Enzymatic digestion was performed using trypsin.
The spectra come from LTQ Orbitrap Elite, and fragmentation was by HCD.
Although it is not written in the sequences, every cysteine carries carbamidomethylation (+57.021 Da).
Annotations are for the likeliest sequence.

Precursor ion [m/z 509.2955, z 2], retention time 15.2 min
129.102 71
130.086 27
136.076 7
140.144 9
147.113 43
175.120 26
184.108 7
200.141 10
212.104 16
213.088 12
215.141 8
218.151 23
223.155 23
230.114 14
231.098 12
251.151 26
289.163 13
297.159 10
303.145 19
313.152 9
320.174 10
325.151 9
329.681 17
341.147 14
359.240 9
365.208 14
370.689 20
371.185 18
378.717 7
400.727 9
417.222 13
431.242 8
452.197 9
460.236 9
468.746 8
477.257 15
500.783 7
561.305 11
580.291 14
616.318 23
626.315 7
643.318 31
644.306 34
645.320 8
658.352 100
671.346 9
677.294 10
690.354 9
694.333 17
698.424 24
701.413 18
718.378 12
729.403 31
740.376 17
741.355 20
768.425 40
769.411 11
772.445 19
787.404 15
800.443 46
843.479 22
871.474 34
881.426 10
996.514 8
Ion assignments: 147.113: y1 +K, 218.151: y2 +A, 698.424: y7, 320.174: b2 +YR, 417.222: b3 +P, 616.318: b5 +AQ, 729.403: b6 +L, 365.208: b6^2, 800.443: b7 +A, 400.727: b7^2, 871.474: b8 +A, 129.102: y1-H2O, 130.086: y1-NH3, 200.141: y2-H2O, 303.145: b2-NH3, 701.413: a6, 772.445: a7, 500.783: prec-NH3^2, 297.159: int. PAQ, 136.076: Y immonium
Call: YRPAQLAAK (99%)
Calculated monoisotopic mass: 1016.5767 Da
Matched intensity: 39%
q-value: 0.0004
Neutral mass: 1016.576 Da
Order taken from the database: Y1-R2, A4-Q5